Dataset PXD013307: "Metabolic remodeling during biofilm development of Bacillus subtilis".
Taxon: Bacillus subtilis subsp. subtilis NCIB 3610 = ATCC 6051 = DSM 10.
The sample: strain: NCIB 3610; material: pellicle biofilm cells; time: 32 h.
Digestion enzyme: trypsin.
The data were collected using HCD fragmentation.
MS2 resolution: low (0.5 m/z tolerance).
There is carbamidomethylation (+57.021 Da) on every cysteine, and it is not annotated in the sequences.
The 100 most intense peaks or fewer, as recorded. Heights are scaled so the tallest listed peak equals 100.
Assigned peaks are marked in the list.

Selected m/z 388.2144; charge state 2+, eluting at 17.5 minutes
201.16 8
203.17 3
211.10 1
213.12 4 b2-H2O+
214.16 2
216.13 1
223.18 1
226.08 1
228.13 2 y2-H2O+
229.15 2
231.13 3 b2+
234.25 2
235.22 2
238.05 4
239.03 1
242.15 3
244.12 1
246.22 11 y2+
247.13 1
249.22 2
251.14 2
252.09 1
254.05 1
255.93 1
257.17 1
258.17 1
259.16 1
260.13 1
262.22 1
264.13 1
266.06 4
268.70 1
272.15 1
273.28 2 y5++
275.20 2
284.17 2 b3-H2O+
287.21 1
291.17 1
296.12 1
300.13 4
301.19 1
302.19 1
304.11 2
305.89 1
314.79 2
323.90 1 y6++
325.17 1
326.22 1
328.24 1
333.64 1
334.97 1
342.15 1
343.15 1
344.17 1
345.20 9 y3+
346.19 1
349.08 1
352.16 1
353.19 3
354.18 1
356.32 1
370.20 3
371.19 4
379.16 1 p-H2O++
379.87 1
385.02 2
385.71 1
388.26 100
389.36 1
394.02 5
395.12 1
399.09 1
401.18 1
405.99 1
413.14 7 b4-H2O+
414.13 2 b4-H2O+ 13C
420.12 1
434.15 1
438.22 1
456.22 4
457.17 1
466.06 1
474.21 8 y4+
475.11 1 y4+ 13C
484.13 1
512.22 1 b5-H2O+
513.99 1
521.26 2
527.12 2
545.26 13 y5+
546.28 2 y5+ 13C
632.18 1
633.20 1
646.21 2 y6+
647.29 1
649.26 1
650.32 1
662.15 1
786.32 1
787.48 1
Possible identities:
- ETAEVVK, 98%
Chemical formula: C33H58N8O13
Explained intensity: 24%
Cleavages seen: 5 of 6
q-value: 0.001
From protein: Uncharacterized ABC transporter ATP-binding protein YfmR (yfmR, O06476)
Order not shown by the fragments: V6-K7